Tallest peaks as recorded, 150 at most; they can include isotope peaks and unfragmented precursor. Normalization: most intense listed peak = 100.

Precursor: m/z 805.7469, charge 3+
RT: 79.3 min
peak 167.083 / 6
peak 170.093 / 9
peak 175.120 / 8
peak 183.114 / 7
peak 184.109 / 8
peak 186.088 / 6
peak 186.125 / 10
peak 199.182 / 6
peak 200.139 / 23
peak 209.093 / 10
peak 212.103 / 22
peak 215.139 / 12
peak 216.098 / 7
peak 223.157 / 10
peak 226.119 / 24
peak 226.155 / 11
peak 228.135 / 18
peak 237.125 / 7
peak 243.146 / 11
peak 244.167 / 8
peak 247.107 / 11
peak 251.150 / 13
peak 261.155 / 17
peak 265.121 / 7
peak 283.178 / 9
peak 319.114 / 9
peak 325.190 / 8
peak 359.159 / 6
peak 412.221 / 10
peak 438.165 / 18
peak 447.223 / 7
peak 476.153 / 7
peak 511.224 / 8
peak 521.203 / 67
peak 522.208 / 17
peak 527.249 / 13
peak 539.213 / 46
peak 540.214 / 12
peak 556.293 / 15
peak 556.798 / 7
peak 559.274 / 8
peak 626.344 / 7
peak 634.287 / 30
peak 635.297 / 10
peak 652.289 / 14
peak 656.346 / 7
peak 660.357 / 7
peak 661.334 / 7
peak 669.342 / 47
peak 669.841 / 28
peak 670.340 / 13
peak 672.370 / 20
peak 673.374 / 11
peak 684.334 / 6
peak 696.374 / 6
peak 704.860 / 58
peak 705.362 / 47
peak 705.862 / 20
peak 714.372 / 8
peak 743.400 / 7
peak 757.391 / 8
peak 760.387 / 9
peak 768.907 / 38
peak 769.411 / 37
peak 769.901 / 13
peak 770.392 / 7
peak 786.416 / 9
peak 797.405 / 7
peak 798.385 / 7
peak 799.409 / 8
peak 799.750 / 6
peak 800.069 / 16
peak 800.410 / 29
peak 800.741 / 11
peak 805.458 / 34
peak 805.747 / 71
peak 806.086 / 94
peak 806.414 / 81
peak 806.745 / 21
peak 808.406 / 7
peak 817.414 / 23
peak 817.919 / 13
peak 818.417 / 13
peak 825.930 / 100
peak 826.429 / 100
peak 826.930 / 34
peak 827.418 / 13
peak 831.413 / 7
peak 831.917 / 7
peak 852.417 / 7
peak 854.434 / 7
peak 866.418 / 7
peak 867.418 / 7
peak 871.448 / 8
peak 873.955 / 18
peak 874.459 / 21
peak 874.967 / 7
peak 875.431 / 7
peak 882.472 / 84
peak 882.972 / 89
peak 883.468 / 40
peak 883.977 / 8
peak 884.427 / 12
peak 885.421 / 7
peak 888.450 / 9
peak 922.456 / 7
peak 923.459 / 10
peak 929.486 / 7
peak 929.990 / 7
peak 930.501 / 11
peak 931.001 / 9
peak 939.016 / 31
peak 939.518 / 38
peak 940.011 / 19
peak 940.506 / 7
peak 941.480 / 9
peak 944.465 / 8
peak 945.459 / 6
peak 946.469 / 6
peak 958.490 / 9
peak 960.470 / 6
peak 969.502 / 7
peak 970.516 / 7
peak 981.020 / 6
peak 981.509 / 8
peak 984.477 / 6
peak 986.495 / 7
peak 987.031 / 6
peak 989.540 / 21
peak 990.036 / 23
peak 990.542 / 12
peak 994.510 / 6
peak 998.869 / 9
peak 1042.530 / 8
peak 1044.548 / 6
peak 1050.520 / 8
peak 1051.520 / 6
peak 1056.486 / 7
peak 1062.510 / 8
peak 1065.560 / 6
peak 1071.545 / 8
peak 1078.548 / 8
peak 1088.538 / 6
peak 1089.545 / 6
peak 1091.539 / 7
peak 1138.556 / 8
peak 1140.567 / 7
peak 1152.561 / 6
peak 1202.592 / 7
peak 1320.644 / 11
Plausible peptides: {"[Gln->pyro-Glu]-QYYTLLNKAPEYLHRFYGR": 0.99}
Mods: cyclisation to pyroglutamate on the N-terminus; Theoretical neutral mass: 2414.2172 Da; Mass error: +0.7 ppm; Explained intensity: 67%; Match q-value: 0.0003; Protein match: Ras GTPase-activating protein-binding protein 2 (G3bp2, P97379); Organism: Mus musculus; Residues the ladder does not order: Q1-Y3, P10-E11, Y12-G18
Peak annotations:
- 175.12: y1
- 200.14: internal-KA
- 215.14: internal-TL
- 223.16: internal-LH-CO
- 228.14: internal-LN
- 237.13: internal-YT-CO
- 243.15: internal-NK
- 247.11: a2
- 251.15: internal-LH
- 265.12: internal-YT
- 438.17: b3
- 521.20: b4-H2O
- 522.21: b4-H2O isotope
- 539.21: b4
- 540.21: b4 isotope
- 556.29: y8++
- 556.80: y8++ isotope
- 634.29: b5-H2O
- 669.34: y10++
- 669.84: y10++ isotope
- 670.34: y10++ 2nd isotope
- 704.86: y11++
- 705.36: y11++ isotope
- 705.86: y11++ 2nd isotope
- 760.39: y12-NH3++
- 768.91: y12++
- 769.41: y12++ isotope
- 800.07: precursor-NH3+++
- 800.41: precursor-NH3+++ isotope
- 800.74: precursor-NH3+++ 2nd isotope
- 805.75: precursor+++
- 806.09: precursor+++ isotope
- 806.41: precursor+++ 2nd isotope
- 806.75: precursor+++ 3rd isotope
- 817.41: y13-NH3++
- 817.92: y13-NH3++ isotope
- 818.42: y13-NH3++ 2nd isotope
- 825.93: y13++
- 826.43: y13++ isotope
- 826.93: y13++ 2nd isotope
- 873.96: y14-NH3++
- 874.46: y14-NH3++ isotope
- 874.97: y14-NH3++ 2nd isotope
- 882.47: y14++
- 882.97: y14++ isotope
- 883.47: y14++ 2nd isotope
- 883.98: y14++ 3rd isotope
- 930.50: y15-NH3++
- 931.00: y15-NH3++ isotope
- 939.02: y15++
- 939.52: y15++ isotope
- 981.02: y16-NH3++
- 989.54: y16++
- 990.04: y16++ isotope
- 990.54: y16++ 2nd isotope
- 1078.55: b9
- 1320.64: y10-NH3

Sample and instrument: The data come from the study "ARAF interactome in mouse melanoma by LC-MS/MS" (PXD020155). Species sampled: Mus musculus. Sample conditions: strain: NRAS-mutated mouse melanoma cells; material: cultured melanoma cells; medium: HAM F-12 with 10% fetal bovine serum; extract: anti-ARAF immunoprecipitation, on-bead tryptic digest. The digesting enzyme was trypsin. Recorded with HCD fragmentation (instrument: Q Exactive HF-X).